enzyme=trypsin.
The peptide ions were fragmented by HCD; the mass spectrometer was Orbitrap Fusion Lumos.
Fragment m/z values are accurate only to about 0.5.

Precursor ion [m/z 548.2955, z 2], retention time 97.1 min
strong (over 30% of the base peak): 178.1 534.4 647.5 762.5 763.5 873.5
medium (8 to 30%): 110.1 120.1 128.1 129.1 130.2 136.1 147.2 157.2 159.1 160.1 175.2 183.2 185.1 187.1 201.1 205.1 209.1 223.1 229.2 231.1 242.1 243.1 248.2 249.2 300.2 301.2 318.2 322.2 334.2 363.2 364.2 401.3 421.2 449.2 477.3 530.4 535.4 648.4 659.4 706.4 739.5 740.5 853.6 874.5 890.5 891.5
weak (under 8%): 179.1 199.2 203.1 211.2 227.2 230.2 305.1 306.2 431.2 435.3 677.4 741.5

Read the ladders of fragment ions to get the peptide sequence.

The precursor sits at m/z 548.2955 with charge 2+, so the neutral mass is 1094.576 Da.

For the y series, read from the C-terminus and start from water plus a proton (19.018):
y1 175.2: +156.2 = R
y2 322.2: +147.0 = F
y4 534.4: +212.2 = possibly D + P, or L/I + V (order not shown)
y5 647.5: +113.1 = L/I
y6 762.5: +115.0 = D
y7 890.5: +128.0 = K/Q
What is left from the last y ion to MH+: 205.1 = residues not identified by this step

b fragments, read from the N-terminus, starting with one proton (1.007):
b2 334.2: +333.2 = possibly F + W, or M(+15.99) + W (order not shown)
b3 449.2: +115.0 = D

These singly charged ions give only part of the sequence: [205.1](K/Q)DL[212.2]FR. Each L may be isoleucine.

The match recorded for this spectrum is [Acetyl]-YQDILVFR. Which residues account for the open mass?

[Acetyl]-Y accounts for the 205.1 gap (calc. 205.074).
LV accounts for the 212.2 gap (calc. 212.152).
Whole peptide: calculated 1094.576 Da, measured 1094.576.

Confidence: good
Explained peaks:
m/z 175.2: y1
m/z 322.2: y2
m/z 534.4: y4
m/z 647.5: y5
m/z 762.5: y6
m/z 890.5: y7
m/z 334.2: b2
m/z 449.2: b3
m/z 157.2: y1-H2O
m/z 305.1: y2-NH3
m/z 873.5: y7-NH3
m/z 431.2: b3-H2O
m/z 178.1: a1
m/z 421.2: a3 or y3
m/z 120.1: immonium F
m/z 136.1: immonium Y
m/z 535.4: y4 isotope
m/z 648.4: y5 isotope
m/z 763.5: y6 isotope
m/z 874.5: y7-NH3 isotope
m/z 891.5: y7 isotope